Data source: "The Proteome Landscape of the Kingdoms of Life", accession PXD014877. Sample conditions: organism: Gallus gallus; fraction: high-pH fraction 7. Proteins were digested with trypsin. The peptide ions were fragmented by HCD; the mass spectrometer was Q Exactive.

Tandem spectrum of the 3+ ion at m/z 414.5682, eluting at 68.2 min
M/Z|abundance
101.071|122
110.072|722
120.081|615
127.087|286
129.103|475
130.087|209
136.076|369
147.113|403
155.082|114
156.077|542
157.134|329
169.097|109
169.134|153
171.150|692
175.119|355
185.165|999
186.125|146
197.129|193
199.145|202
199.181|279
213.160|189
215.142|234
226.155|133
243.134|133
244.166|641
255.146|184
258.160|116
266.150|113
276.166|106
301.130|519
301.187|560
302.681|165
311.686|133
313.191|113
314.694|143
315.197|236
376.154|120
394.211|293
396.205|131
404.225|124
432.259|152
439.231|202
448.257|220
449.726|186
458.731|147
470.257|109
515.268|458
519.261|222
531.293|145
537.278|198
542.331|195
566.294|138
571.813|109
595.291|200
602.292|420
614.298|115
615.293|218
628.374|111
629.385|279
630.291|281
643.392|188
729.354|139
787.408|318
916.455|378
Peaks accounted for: 175.119 y1; 276.166 y2; 439.231 y3; 602.292 y4; 787.408 y5; 394.211 y5(2+); 916.455 y6; 458.731 y6(2+); 515.268 y7(2+); 571.813 y8(2+); 213.160 b2; 258.160 y2-H2O; 449.726 y6-H2O(2+); 185.165 a2; 136.076 immonium Y
Sequence: VIIEK(cam)YYTR
Estimated probability: 90%
Modified residues: carbamidomethylation on K5; Bond coverage: 8 of 8